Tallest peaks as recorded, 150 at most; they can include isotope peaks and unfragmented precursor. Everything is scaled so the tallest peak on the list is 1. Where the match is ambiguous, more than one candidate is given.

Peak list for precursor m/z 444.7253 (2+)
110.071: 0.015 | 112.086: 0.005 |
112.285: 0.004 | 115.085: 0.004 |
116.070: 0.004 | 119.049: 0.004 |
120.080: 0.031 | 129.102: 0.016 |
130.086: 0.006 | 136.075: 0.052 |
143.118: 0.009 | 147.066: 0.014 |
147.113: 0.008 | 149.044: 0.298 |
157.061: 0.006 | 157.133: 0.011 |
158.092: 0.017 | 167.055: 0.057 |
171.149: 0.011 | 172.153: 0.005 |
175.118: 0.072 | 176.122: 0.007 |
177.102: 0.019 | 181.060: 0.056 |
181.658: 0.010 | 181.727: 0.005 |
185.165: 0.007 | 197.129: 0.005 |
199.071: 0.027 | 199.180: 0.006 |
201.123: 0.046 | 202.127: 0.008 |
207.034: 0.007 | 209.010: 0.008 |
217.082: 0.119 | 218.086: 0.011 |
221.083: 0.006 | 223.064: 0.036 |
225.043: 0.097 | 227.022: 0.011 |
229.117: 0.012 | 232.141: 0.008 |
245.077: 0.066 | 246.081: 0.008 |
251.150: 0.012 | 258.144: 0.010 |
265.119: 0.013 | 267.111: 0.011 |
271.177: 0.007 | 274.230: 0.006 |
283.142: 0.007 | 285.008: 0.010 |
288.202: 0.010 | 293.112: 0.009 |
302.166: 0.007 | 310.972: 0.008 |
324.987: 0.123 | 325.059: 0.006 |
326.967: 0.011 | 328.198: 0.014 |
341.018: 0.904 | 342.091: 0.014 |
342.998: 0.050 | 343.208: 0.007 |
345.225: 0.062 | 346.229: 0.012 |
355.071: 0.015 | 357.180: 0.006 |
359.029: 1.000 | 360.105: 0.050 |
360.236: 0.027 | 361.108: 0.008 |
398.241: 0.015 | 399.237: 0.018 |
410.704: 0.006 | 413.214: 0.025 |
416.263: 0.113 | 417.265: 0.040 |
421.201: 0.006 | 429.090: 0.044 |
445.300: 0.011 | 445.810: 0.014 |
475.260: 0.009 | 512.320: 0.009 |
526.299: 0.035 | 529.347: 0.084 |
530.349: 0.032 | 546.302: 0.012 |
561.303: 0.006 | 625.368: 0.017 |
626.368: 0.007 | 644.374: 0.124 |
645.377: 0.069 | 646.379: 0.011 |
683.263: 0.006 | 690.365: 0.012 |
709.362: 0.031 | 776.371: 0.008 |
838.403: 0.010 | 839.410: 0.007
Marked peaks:
* 175.118 = y1 +R
* 288.202 = y2 +L
* 345.225 = y3 +G
* 416.263 = y4 +A
* 529.347 = y5 +L
* 644.374 = y6 +D
* 245.077 = b2 +DE
* 360.105 = b3 +D
* 158.092 = y1-NH3
* 271.177 = y2-NH3
* 328.198 = y3-NH3
* 399.237 = y4-NH3
* 512.320 = y5-NH3
* 342.091 = b3-H2O
* 217.082 = a2
* 112.086 = R-NH3 immonium
* 176.122 = y1 isotope
* 218.086 = a2 isotope
* 246.081 = b2 isotope
* 346.229 = y3 isotope
* 361.108 = b3 isotope
* 417.265 = y4 isotope
* 530.349 = y5 isotope
* 645.377 = y6 isotope
* 646.379 = y6 2nd isotope
Peptide call: DEDLAGLR
ID confidence: 0.99
Formula: C36H61N11O15
Monoisotopic mass: 887.4349 Da
Precursor mass error: +1.3 ppm
Intensity explained: 22%
Bonds covered: 6 of 7
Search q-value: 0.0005
Organism: Mycobacterium tuberculosis
Cleavage: one end was not made by the enzyme

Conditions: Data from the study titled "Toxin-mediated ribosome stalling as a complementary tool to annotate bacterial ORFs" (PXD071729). Sample from Mycobacterium tuberculosis H37Rv. Peptides were produced with trypsin as the protease. The data come from Orbitrap Eclipse.